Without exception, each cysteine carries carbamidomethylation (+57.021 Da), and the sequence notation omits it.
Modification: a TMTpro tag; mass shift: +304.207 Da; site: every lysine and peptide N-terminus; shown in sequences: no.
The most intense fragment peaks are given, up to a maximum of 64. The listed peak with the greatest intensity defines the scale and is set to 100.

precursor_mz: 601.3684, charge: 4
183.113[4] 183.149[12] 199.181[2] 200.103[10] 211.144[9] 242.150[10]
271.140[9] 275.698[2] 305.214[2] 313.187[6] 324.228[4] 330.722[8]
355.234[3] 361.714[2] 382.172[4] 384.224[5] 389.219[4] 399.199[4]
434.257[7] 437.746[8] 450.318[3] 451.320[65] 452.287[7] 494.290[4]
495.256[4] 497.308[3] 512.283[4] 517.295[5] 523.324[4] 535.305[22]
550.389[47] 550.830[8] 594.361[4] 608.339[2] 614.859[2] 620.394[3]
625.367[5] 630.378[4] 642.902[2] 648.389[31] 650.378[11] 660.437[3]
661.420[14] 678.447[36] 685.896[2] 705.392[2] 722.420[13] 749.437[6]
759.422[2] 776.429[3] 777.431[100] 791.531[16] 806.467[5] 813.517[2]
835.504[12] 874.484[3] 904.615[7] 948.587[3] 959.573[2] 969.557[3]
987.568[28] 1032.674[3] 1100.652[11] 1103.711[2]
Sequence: ETLEPLIQAAQLLQVK
Match probability: 99%
Formula: C97[13C]14H190N22[15N]4O31; Backbone bonds with an ion: 14 of 15; Protein's organism: Mus musculus; Precursor neutral mass: 2401.444 Da; Stretches of unproven order: Q8-A9
Ion assignments:
internal PL-CO: 183.149
internal QA: 200.103
internal PL: 211.144
internal IQ: 242.150
internal QAA: 271.140
y2++: 275.698
tag ion: 305.214
internal IQA: 313.187
internal PLI: 324.228
internal LIQ: 355.234
internal IQAA: 384.224
internal QAAQ: 399.199
b1+: 434.257
y1+: 451.320
internal PLIQ: 452.287
b2-H2O+: 517.295
internal PLIQA: 523.324
b2+: 535.305
y2+: 550.389
internal PLIQAA: 594.361
a3+: 620.394
b3-H2O+: 630.378
b3+: 648.389
y3-H2O+: 660.437
y3-NH3+: 661.420
y3+: 678.447
a4+: 749.437
b4-H2O+: 759.422
b4+: 777.431
y4+: 791.531
y12++: 813.517
b5+: 874.484
y5+: 904.615
a6+: 959.573
b6-H2O+: 969.557
b6+: 987.568
y6+: 1032.674
b7+: 1100.652
y7+: 1103.711

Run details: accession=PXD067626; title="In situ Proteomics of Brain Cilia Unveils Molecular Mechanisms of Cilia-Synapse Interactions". Origin (species): Mus musculus. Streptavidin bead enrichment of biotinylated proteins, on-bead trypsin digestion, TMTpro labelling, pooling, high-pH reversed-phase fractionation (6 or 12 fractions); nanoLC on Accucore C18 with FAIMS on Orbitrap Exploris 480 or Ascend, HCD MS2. Sample details: extract: streptavidin-enriched biotinylated proteins; fraction: fraction 10. For digestion, trypsin was used. Fragmentation by HCD.